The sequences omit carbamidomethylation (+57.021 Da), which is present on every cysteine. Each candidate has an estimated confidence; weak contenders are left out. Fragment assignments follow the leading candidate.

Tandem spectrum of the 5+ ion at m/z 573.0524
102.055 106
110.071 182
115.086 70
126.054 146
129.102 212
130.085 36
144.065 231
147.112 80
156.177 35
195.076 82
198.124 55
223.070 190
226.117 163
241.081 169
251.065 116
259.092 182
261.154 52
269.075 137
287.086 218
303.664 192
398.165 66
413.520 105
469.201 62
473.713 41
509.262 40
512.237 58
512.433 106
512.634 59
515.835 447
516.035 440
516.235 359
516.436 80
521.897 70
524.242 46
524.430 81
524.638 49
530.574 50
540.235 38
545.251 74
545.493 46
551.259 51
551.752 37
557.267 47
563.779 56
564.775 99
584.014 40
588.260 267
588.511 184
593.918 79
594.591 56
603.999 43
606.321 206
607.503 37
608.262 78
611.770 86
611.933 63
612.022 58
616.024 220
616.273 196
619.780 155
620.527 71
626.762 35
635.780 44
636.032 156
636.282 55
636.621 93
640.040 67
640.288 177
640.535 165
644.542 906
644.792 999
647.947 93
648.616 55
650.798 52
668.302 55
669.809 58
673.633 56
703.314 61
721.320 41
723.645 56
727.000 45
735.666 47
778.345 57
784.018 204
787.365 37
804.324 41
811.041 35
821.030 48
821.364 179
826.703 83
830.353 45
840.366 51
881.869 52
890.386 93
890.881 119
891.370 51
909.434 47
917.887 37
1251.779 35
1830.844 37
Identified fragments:
147.112	y1+
261.154	y2+
509.262	y4+
606.321	y5+
303.664	y5++
551.259	y9++
619.780	y10++
413.520	y10+++
521.897	y13+++
890.386	y15++
593.918	y15+++
636.621	y16+++
784.018	y21+++
826.703	y22+++
515.835	y23^5
287.086	b2+
129.102	y1-H2O+
130.085	y1-NH3+
881.869	y15-NH3++
269.075	b2-H2O+
144.065	a1+
259.092	a2+
398.165	internal-DPQG
469.201	internal-PQGDA
540.235	internal-PQGDAA
102.055	E immonium
110.071	H immonium
516.035	y23^5 M+1
516.235	y23^5 M+2
516.436	y23^5 M+3
890.881	y15++ M+1
Potential peptides:
1. (ac)-EDPQGDAAQKTDTSHHDQDHPTFNK (confidence 0.99)
Chemical formula: C118H173N37O47
Calculated monoisotopic mass: 2860.2285 Da
Backbone bonds with an ion: 12 of 24
Source protein: Alpha-1-antitrypsin (SERPINA1, P01009)
Taxon: Homo sapiens
Measured neutral mass: 2860.226 Da

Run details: This one is from Homo sapiens. Fragmentation was done with HCD.